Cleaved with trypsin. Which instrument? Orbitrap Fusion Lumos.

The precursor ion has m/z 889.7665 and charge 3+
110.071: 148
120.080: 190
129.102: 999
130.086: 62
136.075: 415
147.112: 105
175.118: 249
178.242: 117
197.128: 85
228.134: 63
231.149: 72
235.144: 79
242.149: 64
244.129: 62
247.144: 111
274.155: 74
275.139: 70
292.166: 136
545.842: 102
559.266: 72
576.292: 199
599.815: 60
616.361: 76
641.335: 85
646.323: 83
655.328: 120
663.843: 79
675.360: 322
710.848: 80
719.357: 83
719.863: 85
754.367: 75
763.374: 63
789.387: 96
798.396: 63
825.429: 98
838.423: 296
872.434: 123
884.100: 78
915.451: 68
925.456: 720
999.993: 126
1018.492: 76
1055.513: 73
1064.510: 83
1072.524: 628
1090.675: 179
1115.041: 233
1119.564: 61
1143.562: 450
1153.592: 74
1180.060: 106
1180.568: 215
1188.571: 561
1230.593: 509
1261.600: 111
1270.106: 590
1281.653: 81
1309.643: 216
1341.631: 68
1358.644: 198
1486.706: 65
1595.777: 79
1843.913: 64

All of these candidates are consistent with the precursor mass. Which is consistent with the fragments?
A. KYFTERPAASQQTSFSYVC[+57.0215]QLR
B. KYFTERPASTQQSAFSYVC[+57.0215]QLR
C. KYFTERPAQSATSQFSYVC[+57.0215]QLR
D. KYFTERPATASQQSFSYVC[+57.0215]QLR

B = KYFTERPASTQQSAFSYVC[+57.0215]QLR. Per candidate, the matched b and y ions number 16 for A, 23 for B, 16 for C and 16 for D.

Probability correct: 99%
Peaks accounted for:
y7	925.456
y8	1072.524
y21²⁺	1270.106
y20²⁺	1188.571
y10	1230.593
y9	1143.562
Y immonium	136.075
y5	675.360
y6	838.423
y1	175.118
y19²⁺	1115.041
b11	1309.643
y20-NH3²⁺ isotope	1180.568
y4	576.292
y11	1358.644
F immonium	120.080
b2	292.166
y17²⁺	999.993
b11²⁺	655.328
y21-NH3²⁺	1261.600
y20-NH3²⁺	1180.060
b6	825.429
b14-H2O²⁺	789.387
b12²⁺ isotope	719.863
b11-H2O²⁺	646.323
y18²⁺	1064.510
b12²⁺	719.357
a11	1281.653
b12-NH3²⁺	710.848
b14	1595.777
precursor-NH3³⁺	884.100
b13-NH3²⁺	754.367
b2-H2O	274.155
y4-NH3	559.266
b2-NH3	275.139
y11-NH3	1341.631
b16²⁺	915.451
y12	1486.706
internal-QL	242.149
b14²⁺	798.396